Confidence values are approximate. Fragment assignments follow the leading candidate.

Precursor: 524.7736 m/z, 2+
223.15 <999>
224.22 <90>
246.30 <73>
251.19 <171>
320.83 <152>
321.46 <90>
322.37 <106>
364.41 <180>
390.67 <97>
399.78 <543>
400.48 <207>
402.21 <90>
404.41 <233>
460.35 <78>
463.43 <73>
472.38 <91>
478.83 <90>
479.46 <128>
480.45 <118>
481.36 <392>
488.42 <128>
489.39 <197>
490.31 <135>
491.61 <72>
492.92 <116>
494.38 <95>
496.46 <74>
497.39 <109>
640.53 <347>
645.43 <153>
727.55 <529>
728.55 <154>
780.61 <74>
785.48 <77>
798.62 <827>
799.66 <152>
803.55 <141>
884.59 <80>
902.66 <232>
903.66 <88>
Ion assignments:
- a2, 223.15
- y2, 246.30
- b2, 251.19
- y6++, 320.83
- b3, 322.37
- y7++, 364.41
- y8++, 399.78
- y4, 404.41
- y9++, 481.36
- y6, 640.53
- b6, 645.43
- y7, 727.55
- y7 isotope, 728.55
- y8-H2O, 780.61
- b8-H2O, 785.48
- y8, 798.62
- y8 isotope, 799.66
- b8, 803.55
- b9-H2O, 884.59
- b9, 902.66
- b9 isotope, 903.66
Possible peptides: {"SYASHVSAVK": "high, 99%"}
Modified residues: none
Chemical formula: C46H73N13O15
Mass error: -2.2 ppm
Bond coverage: 7 of 9
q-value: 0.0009
Organism: Drosophila melanogaster
Precursor neutral mass: 1047.533 Da

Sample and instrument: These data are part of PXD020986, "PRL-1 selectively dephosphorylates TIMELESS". The sample derives from Drosophila melanogaster. Enzyme: trypsin. Precursors were fragmented using CID; instrument: LTQ Orbitrap Elite. Low-resolution MS/MS; allow 0.5 m/z on fragment masses.